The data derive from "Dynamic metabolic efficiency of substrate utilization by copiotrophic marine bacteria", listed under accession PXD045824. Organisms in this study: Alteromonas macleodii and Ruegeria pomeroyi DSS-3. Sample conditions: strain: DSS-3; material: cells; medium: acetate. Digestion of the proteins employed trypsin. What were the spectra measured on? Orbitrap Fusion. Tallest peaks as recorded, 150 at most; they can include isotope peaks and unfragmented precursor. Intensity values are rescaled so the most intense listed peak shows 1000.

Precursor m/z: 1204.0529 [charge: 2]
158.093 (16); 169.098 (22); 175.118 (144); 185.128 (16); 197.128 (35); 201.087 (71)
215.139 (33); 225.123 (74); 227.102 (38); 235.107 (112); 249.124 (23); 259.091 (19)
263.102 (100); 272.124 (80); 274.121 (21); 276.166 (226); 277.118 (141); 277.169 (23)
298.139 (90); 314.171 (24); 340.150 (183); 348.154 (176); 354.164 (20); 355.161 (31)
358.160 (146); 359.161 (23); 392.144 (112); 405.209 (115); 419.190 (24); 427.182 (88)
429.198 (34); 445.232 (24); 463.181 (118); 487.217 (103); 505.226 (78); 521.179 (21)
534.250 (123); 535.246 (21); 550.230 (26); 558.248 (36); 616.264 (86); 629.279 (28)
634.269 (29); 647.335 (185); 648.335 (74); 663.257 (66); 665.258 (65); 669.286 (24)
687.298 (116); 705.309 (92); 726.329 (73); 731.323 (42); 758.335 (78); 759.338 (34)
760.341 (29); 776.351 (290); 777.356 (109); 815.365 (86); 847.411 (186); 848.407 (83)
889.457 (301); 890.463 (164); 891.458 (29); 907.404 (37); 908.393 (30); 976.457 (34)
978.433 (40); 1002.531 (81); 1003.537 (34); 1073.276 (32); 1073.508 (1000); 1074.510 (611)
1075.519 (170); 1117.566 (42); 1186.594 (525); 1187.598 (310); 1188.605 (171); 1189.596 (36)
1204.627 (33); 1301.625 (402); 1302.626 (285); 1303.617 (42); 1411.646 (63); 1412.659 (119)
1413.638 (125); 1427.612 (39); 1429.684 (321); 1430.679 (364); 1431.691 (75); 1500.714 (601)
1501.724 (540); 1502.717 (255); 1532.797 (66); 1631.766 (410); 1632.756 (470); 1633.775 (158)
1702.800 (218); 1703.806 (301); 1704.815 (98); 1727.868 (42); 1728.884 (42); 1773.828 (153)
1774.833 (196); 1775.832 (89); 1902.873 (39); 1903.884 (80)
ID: ELDFEAAMAQDLPEAEIEETR
Conf.: 0.99
Modifications: none
Molecular formula: C102H159N25O40S
Precursor error: +0.6 ppm
Intensity explained: 86%
Bonds covered: 17 of 20
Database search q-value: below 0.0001
From protein: RRN7-type domain-containing protein (SPO2990, Q5LP60)
Position in protein: 62-82
Organism: Ruegeria pomeroyi
Neutral mass: 2406.091 Da
Order not shown by the fragments: E1-D3, A15-E16
Interpreted peaks:
- 158.093: y1-NH3
- 175.118: y1
- 201.087: int. EA
- 215.139: a2
- 225.123: b2-H2O
- 227.102: int. PE
- 235.107: int. DF-CO
- 249.124: int. FE-CO
- 259.091: int. EE
- 263.102: int. DF
- 272.124: int. EAA
- 274.121: int. AAM
- 276.166: y2
- 277.118: int. FE
- 277.169: y2 13C
- 298.139: int. PEA
- 314.171: int. AEI
- 340.150: b3-H2O
- 348.154: int. FEA
- 358.160: b3
- 359.161: b3 13C
- 392.144: int. DFE
- 405.209: y3
- 419.190: int. FEAA
- 427.182: int. PEAE
- 463.181: int. DFEA
- 487.217: b4-H2O
- 505.226: b4
- 534.250: y4
- 616.264: b5-H2O
- 634.269: b5
- 647.335: y5
- 648.335: y5 13C
- 687.298: b6-H2O
- 705.309: b6
- 758.335: b7-H2O
- 759.338: b7-H2O 13C
- 760.341: b7-H2O 13C2
- 776.351: b7
- 777.356: b7 13C
- 847.411: y7
- 848.407: y7 13C
- 976.457: y8
- 1073.508: y9
- 1074.510: y9 13C
- 1075.519: y9 13C2
- 1186.594: y10
- 1187.598: y10 13C
- 1188.605: y10 13C2
- 1301.625: y11
- 1302.626: y11 13C
- 1412.659: y12-NH3
- 1413.638: b13-H2O
- 1429.684: y12
- 1430.679: y12 13C
- 1431.691: y12 13C2
- 1500.714: y13
- 1501.724: y13 13C
- 1502.717: y13 13C2
- 1631.766: y14
- 1632.756: y14 13C
- 1702.800: y15
- 1703.806: y15 13C
- 1704.815: y15 13C2
- 1773.828: y16
- 1774.833: y16 13C
- 1775.832: y16 13C2
- 1902.873: y17
- 1903.884: y17 13C